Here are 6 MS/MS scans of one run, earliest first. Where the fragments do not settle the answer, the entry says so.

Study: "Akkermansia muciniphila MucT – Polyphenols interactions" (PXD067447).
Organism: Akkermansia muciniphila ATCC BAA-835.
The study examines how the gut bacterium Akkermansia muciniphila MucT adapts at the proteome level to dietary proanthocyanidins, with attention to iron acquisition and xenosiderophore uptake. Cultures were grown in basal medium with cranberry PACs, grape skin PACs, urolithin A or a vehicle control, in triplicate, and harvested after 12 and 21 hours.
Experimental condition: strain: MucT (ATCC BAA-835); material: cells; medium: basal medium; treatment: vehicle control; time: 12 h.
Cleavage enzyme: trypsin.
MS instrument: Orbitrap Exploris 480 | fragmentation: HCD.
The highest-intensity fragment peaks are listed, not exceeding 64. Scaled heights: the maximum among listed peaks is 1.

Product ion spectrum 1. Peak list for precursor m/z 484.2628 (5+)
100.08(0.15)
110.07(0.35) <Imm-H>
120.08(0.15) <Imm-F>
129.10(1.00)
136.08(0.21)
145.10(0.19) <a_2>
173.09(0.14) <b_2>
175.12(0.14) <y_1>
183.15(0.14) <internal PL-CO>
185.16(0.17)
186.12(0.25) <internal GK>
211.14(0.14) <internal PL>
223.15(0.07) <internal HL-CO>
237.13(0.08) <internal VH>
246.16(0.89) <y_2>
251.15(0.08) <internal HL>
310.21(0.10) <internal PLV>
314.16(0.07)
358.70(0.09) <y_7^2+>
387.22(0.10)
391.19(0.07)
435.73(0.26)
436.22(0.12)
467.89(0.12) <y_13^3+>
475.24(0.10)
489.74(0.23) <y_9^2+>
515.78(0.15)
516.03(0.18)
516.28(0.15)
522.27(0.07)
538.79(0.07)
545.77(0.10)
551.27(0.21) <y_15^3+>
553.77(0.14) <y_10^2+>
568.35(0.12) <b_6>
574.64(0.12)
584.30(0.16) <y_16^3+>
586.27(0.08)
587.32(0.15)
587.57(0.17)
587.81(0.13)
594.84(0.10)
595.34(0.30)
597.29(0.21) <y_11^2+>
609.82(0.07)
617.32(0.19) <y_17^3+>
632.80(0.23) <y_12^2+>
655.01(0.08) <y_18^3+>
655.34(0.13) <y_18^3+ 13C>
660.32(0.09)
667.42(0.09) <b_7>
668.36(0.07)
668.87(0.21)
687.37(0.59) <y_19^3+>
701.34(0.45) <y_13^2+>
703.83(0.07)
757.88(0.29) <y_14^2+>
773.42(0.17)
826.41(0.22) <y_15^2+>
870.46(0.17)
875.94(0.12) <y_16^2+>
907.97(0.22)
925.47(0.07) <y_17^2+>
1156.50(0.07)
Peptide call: ATGKPLVVHLHASQFDRAGADAR [99%]
Share of listed intensity explained: 56% | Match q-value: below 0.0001 | Organism: Akkermansia muciniphila | Neutral mass: 2416.278 Da

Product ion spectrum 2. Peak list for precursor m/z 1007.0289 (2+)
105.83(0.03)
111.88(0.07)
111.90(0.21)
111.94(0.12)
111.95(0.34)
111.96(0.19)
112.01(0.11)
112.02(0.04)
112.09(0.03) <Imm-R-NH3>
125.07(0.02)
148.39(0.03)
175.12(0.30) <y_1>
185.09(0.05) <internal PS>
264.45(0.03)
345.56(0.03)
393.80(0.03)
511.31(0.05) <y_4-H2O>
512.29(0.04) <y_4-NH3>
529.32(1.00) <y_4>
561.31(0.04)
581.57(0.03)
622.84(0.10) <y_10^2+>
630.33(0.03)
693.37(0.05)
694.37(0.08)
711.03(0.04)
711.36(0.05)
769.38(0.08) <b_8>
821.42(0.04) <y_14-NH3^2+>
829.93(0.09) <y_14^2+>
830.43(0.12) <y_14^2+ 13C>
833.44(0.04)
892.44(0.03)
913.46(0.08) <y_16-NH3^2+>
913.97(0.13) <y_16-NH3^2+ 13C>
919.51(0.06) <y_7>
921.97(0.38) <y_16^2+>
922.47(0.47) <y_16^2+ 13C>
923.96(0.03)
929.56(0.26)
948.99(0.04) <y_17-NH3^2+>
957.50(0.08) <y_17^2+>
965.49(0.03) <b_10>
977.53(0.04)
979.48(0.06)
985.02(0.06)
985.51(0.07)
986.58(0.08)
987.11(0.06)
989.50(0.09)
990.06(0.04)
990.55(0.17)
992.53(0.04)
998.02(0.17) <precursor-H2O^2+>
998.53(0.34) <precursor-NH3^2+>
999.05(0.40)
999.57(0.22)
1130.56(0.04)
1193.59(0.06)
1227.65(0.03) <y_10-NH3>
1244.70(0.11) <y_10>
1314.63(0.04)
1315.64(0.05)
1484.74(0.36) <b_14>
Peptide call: VAPSPSTEPVEKFDPTRR [90%]
Share of listed intensity explained: 55% | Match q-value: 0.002 | Organism: Akkermansia muciniphila | Neutral mass: 2012.043 Da

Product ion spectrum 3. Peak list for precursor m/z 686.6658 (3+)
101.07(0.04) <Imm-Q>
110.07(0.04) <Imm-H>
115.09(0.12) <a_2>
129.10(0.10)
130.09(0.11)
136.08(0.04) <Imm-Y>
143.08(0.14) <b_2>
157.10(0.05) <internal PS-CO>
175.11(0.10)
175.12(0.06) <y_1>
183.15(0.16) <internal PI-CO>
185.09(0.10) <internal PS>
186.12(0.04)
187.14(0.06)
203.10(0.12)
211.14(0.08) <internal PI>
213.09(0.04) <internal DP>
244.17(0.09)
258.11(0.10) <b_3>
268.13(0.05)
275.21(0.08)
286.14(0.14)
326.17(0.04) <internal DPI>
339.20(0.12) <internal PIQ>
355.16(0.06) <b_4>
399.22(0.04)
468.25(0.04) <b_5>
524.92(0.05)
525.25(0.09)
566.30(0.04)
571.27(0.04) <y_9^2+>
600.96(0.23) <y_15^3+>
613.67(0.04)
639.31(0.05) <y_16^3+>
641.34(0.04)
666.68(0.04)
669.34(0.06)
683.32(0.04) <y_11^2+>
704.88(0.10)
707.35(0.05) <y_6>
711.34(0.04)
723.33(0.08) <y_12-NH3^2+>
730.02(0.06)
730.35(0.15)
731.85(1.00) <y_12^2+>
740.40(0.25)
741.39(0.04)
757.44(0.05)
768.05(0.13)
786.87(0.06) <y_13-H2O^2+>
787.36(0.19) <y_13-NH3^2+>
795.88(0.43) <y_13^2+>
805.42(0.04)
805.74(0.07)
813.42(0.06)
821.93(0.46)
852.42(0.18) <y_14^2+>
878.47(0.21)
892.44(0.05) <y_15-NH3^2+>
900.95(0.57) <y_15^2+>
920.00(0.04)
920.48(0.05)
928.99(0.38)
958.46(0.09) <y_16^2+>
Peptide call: AADPIQPSHYRDAFANER [99%]
Share of listed intensity explained: 56% | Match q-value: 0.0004 | Organism: Akkermansia muciniphila | Neutral mass: 2056.976 Da

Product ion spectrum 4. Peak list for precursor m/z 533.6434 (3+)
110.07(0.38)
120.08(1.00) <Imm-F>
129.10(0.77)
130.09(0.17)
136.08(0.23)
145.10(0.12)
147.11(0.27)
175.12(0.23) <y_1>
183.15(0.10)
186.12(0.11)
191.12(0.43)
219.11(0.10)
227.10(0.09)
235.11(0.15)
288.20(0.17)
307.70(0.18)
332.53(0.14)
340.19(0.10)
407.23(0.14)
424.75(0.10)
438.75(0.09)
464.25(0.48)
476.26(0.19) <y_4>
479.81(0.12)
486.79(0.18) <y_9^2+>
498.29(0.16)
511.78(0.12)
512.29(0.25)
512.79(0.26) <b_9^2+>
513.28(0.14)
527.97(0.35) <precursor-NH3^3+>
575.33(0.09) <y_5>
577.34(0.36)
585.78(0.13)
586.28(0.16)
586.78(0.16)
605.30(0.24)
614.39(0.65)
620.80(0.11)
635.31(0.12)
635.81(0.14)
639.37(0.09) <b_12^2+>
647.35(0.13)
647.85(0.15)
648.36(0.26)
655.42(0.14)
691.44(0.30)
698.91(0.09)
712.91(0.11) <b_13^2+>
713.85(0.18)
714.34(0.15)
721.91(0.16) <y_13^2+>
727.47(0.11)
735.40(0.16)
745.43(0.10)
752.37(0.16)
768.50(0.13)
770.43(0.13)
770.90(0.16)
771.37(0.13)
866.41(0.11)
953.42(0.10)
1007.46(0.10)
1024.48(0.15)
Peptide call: RLVEEGALRVPGFR [90%]
Share of listed intensity explained: 21% | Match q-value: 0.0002 | Organism: Akkermansia muciniphila | Neutral mass: 1597.908 Da
Looks chimeric with: GYRVEFNSAIGPYK (3+, m/z 534.28): 147.11 [y_1] | 407.23 [y_3] | 464.25 [y_4] | 577.34 [y_5] | 605.30 [b_5] | 735.40 [y_7] | 752.37 [b_6] | 866.41 [b_7]

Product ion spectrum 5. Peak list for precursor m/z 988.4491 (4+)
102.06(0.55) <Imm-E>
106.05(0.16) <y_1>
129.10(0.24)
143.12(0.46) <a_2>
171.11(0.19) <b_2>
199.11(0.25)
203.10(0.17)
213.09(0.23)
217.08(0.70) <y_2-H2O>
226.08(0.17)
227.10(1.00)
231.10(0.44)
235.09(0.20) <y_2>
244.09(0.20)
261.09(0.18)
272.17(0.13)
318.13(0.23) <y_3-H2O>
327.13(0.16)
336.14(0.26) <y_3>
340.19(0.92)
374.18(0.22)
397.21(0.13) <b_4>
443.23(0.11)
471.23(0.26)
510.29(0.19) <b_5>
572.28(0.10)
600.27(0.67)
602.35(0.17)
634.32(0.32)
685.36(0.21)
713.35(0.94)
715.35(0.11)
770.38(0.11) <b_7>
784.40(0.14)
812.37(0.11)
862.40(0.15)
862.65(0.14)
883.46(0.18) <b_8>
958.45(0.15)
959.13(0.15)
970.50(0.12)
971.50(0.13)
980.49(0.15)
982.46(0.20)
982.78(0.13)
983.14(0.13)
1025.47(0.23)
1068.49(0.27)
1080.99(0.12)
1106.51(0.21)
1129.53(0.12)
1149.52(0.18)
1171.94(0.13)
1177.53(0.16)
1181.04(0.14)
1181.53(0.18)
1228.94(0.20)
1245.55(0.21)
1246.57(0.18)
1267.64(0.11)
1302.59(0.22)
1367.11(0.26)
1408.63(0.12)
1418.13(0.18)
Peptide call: AVPEIMELPDAGTLQEGKSTETEMKNGADAEENETES [60%]
Neutral mass: 3949.767 Da

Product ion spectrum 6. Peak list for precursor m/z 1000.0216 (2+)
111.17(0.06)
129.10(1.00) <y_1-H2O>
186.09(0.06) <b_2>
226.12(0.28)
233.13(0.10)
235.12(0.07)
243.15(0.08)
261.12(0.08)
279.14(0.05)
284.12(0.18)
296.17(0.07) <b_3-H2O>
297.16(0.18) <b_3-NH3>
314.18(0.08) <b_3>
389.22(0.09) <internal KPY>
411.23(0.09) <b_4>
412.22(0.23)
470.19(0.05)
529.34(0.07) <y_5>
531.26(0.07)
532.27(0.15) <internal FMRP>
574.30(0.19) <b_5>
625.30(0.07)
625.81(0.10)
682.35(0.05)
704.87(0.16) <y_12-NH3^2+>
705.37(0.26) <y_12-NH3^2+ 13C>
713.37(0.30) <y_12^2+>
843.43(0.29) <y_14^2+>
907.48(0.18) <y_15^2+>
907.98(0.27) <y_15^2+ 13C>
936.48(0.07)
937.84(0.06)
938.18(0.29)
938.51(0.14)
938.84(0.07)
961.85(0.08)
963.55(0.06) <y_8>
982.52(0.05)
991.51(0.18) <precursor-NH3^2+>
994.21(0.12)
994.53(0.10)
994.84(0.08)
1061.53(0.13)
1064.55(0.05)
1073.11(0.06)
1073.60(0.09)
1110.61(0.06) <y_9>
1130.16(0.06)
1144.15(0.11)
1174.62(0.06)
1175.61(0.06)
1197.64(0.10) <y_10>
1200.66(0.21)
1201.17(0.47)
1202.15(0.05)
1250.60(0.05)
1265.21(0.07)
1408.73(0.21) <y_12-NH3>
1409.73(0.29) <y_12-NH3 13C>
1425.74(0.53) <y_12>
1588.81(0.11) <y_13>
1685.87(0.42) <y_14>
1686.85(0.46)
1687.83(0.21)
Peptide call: ANKPYPMSFFMRPITAK [99%]
Share of listed intensity explained: 53% | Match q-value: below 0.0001 | Organism: Akkermansia muciniphila | Neutral mass: 1998.029 Da